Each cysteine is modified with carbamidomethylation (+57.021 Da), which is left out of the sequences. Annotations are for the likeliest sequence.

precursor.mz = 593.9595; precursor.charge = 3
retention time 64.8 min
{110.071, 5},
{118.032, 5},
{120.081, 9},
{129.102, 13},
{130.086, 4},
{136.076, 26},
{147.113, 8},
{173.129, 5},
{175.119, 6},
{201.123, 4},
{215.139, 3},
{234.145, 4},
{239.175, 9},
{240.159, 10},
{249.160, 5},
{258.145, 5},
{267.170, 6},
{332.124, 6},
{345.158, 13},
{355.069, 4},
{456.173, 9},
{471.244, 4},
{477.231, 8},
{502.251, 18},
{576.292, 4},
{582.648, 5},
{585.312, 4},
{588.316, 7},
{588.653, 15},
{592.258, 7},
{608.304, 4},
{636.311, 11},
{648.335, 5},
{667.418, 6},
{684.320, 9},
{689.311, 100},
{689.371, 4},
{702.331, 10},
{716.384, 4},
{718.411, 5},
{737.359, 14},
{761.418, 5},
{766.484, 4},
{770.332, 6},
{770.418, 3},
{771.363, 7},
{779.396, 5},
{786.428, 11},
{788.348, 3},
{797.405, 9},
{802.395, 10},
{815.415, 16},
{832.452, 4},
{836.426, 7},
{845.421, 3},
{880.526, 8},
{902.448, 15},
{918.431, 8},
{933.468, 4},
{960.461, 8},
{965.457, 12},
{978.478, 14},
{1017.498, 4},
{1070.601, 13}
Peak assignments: 147.113 [y1] | 234.145 [y2] | 477.231 [y4] | 592.258 [y5] | 689.311 [y6] | 345.158 [y6^2+] | 802.395 [y7] | 965.457 [y8] | 258.145 [b2] | 702.331 [b6] | 815.415 [b7] | 978.478 [b8] | 129.102 [y1-H2O] | 130.086 [y1-NH3] | 684.320 [b6-H2O] | 797.405 [b7-H2O] | 960.461 [b8-H2O] | 215.139 [int TI] | 456.173 [int PDNE] | 136.076 [imm. Y]
Proposed sequence: EKDVETIYIPDNESK (0.99)
Modified residues: none | Chemical formula: C77H122N18O30 | Mass error: -0.4 ppm | Explained intensity: 49% | Source protein: Regulatory protein ADR1 (ADR1, P07248) | Measured neutral mass: 1778.857 Da

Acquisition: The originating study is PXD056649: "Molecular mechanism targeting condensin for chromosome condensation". The material is from Saccharomyces cerevisiae. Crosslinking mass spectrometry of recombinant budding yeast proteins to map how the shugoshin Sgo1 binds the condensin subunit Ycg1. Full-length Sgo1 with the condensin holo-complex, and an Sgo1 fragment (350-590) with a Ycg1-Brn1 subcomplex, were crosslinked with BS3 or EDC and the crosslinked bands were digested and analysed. Conditions of this sample: material: recombinant full-length Sgo1 with condensin holo-complex; treatment: BS3 crosslinking; extract: gel band, GluC then trypsin digest. Cleavage enzyme: trypsin. For these measurements the instrument was Orbitrap Fusion Lumos.